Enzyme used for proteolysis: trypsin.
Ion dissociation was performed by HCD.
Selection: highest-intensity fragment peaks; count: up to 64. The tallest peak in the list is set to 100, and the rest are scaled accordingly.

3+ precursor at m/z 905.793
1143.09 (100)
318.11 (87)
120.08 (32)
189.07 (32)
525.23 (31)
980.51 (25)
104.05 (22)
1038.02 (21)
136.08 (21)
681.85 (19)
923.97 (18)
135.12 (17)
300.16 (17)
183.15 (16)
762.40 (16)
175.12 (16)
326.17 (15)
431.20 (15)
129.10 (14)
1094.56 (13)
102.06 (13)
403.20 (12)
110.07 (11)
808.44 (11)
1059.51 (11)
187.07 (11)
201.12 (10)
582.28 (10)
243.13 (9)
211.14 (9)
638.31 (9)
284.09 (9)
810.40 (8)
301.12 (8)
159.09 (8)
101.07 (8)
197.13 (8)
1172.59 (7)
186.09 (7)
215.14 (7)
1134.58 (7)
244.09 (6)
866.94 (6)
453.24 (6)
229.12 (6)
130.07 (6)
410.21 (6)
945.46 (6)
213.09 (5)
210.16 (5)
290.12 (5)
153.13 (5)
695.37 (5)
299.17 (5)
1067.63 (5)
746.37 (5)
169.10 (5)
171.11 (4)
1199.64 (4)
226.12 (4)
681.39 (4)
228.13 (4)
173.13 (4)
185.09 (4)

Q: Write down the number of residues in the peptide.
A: 23 residues in total.

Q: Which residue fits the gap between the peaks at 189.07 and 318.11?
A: Observed difference: 129.04. Matching residue: glutamate (E). Residue mass: 129.04.

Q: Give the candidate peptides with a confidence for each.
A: MGELPLDINIQEPRWDQSTFLGR, very high

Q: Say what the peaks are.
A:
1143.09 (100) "y19++"
318.11 (87) "b3"
120.08 (32) "immonium F"
189.07 (32) "b2"
525.23 (31) "?"
980.51 (25) "y16++"
104.05 (22) "immonium M"
1038.02 (21) "y17++"
136.08 (21) "?"
681.85 (19) "y11++"
923.97 (18) "y15++"
135.12 (17) "?"
300.16 (17) "internal GEL"
183.15 (16) "internal LP-CO"
762.40 (16) "?"
175.12 (16) "y1"
326.17 (15) "internal PLD"
431.20 (15) "b4"
129.10 (14) "?"
1094.56 (13) "y18++"
102.06 (13) "immonium E"
403.20 (12) "a4"
110.07 (11) "?"
808.44 (11) "y7"
1059.51 (11) "?"
187.07 (11) "internal GE"
201.12 (10) "internal LD-CO"
582.28 (10) "?"
243.13 (9) "internal EL"
211.14 (9) "internal LP"
638.31 (9) "?"
284.09 (9) "?"
810.40 (8) "y13++"
301.12 (8) "?"
159.09 (8) "immonium W"
101.07 (8) "immonium Q"
197.13 (8) "?"
1172.59 (7) "?"
186.09 (7) "?"
215.14 (7) "internal EL-CO"
1134.58 (7) "y19-NH3++"
244.09 (6) "internal DQ"
866.94 (6) "y14++"
453.24 (6) "?"
229.12 (6) "internal LD"
130.07 (6) "?"
410.21 (6) "?"
945.46 (6) "b16-H2O++"
213.09 (5) "?"
210.16 (5) "?"
290.12 (5) "a3"
153.13 (5) "?"
695.37 (5) "?"
299.17 (5) "?"
1067.63 (5) "?"
746.37 (5) "y12++"
169.10 (5) "?"
171.11 (4) "internal LG"
1199.64 (4) "y20++"
226.12 (4) "?"
681.39 (4) "?"
228.13 (4) "internal IN"
173.13 (4) "?"
185.09 (4) "?"

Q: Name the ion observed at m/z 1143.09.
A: The peak at m/z 1143.09 comes from y19++, that is, the last 19 residues (PLDINIQEPRWDQSTFLGR), charge 2+.

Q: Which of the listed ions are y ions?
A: y1, y7, y11, y12, y13, y14, y15, y16, y17, y18, y19 and y20.

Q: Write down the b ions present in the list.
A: b2, b3 and b4.